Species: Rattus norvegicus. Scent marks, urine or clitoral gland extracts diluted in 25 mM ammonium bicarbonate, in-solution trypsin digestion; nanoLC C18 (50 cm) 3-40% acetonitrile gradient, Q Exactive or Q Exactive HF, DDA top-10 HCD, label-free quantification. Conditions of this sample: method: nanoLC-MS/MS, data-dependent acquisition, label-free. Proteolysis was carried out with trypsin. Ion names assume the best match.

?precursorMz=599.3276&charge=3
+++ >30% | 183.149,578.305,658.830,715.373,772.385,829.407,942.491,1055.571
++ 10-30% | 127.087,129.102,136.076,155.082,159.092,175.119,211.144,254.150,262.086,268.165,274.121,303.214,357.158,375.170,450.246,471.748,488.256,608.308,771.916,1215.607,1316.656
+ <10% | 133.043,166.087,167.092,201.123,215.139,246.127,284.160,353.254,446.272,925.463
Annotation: [(175.119, "y1 +R"), (450.246, "y3 +FQ"), (578.305, "y4 +Q"), (772.385, "y5 +H[Carbamidomethyl]"), (829.407, "y6 +G"), (942.491, "y7 +L"), (471.748, "y7^2"), (1055.571, "y8 +L"), (1215.607, "y9 +C[Carbamidomethyl]"), (608.308, "y9^2"), (1316.656, "y10 +T"), (658.830, "y10^2"), (715.373, "y11^2 +L"), (771.916, "y12^2 +L"), (254.150, "b3 +VGP"), (925.463, "y7-17"), (129.102, "a2"), (127.087, "internal GP-28"), (155.082, "internal GP"), (183.149, "internal PL-28"), (211.144, "internal PL"), (215.139, "internal LT"), (246.127, "internal C[Carbamidomethyl]L-28"), (262.086, "internal TC[Carbamidomethyl]"), (268.165, "internal GPL"), (274.121, "internal C[Carbamidomethyl]L"), (357.158, "internal LTC[Carbamidomethyl]-18"), (375.170, "internal LTC[Carbamidomethyl]"), (488.256, "internal LLTC[Carbamidomethyl]"), (133.043, "Imm-C(cam)")]
Call: VGPLLTC[Carbamidomethyl]LLGH[Carbamidomethyl]QFQR
Conf.: 90%
Alternatives: -
Modified residues: carbamidomethylation on C7 and carbamidomethylation on H11; Error: +2.6 ppm; Share of listed intensity explained: 90%; From protein: Lactoperoxidase (Lpo, A0ABK0KX43); Position in protein: 678-692; Species: Rattus norvegicus; Precursor neutral mass: 1794.961 Da; Order taken from the database: V1-P3, F13-Q14